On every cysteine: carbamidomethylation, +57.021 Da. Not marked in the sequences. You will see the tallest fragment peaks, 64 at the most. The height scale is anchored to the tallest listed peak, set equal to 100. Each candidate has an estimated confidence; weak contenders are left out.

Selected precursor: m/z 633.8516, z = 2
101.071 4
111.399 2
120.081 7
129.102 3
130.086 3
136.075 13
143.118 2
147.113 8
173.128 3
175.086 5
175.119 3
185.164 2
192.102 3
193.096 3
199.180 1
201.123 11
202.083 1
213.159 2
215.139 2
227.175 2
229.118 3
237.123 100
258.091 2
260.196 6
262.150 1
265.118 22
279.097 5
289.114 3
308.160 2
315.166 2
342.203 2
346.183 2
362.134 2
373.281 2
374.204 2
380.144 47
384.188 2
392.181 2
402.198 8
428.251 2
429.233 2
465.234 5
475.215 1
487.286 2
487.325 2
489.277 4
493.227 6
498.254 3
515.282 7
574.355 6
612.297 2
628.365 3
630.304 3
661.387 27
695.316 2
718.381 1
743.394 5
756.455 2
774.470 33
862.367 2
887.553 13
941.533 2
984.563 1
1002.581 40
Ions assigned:
y1-18 129.102
y1-17 130.086
immonium Y 136.075
y1 147.113
internal LS-28 173.128
internal IL-28 199.180
internal LS 201.123
internal SN 202.083
internal IL 227.175
internal DI 229.118
a2 237.123
y2 260.196
b2 265.118
internal YD 279.097
internal SSN 289.114
internal SNI 315.166
internal DIL 342.203
b3-18 362.134
y3 373.281
b3 380.144
internal YDI 392.181
internal LSSN 402.198
internal SNII 428.251
internal DILS 429.233
a4 465.234
b4-18 475.215
y4 487.325
b4 493.227
y5 574.355
y6 661.387
y7-18 756.455
y7 774.470
y8 887.553
y9-18 984.563
y9 1002.581
Possible identities: {"TYDILSSNIIK": 0.99}
Mods: none
Theoretical neutral mass: 1265.6867 Da
Matched intensity: 83%
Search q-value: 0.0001
From protein: GDSL esterase/lipase (AXG93_1154s1020, A0A176WR89)
Protein positions: 336-346
Species: Marchantia polymorpha

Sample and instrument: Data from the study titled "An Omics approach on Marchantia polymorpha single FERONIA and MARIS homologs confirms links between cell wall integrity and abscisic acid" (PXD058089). Sample from Marchantia polymorpha. Recorded for this sample: run type: fraction series; material: thallus with rhizoids; pooled conditions: Tak-1, Tak-2, Mpfer-1, Mpmri-1; extract: strong cation exchange fractionation; fraction: SCX fraction 7. Proteolysis: trypsin. MS2 spectra: HCD, acquired on Q Exactive Plus.